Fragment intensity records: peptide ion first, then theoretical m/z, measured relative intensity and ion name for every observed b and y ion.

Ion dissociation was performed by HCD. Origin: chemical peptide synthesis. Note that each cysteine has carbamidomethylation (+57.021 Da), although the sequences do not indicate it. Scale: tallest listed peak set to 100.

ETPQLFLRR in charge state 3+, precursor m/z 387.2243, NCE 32
MZ = 175.119, y = 100, label = y1
MZ = 231.098, y = 3, label = b2
MZ = 296.190, y = 8, label = y4 2+
MZ = 352.732, y = 27, label = y5 2+
MZ = 416.761, y = 69, label = y6 2+
MZ = 465.288, y = 99, label = y7 2+
MZ = 591.373, y = 8, label = y4
MZ = 704.457, y = 6, label = y5
MZ = 832.515, y = 4, label = y6

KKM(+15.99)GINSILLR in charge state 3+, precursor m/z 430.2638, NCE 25
MZ = 129.102, y = 6, label = b2 2+
MZ = 175.119, y = 9, label = y1
MZ = 201.147, y = 3, label = y3 2+
MZ = 257.197, y = 1, label = b2
MZ = 257.689, y = 3, label = y4 2+
MZ = 287.673, y = 6, label = b5 2+
MZ = 288.203, y = 18, label = y2
MZ = 301.205, y = 2, label = y5 2+
MZ = 344.694, y = 5, label = b6 2+
MZ = 358.227, y = 3, label = y6 2+
MZ = 388.210, y = 7, label = b7 2+
MZ = 401.287, y = 100, label = y3
MZ = 404.233, y = 3, label = b3
MZ = 444.752, y = 10, label = b8 2+
MZ = 461.254, y = 1, label = b4
MZ = 501.294, y = 3, label = b9 2+
MZ = 514.371, y = 24, label = y4
MZ = 516.797, y = 2, label = y9 2+
MZ = 557.836, y = 1, label = b10 2+
MZ = 574.338, y = 8, label = b5
MZ = 580.845, y = 8, label = y10 2+
MZ = 601.403, y = 30, label = y5
MZ = 688.381, y = 4, label = b6
MZ = 715.446, y = 14, label = y6
MZ = 775.413, y = 7, label = b7

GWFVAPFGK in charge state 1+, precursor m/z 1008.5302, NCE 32
MZ = 147.113, y = 4, label = y1
MZ = 204.134, y = 11, label = y2
MZ = 244.108, y = 11, label = b2
MZ = 351.203, y = 3, label = y3
MZ = 391.176, y = 21, label = b3
MZ = 448.255, y = 100, label = y4
MZ = 490.245, y = 8, label = b4
MZ = 519.293, y = 23, label = y5
MZ = 561.282, y = 5, label = b5
MZ = 618.361, y = 3, label = y6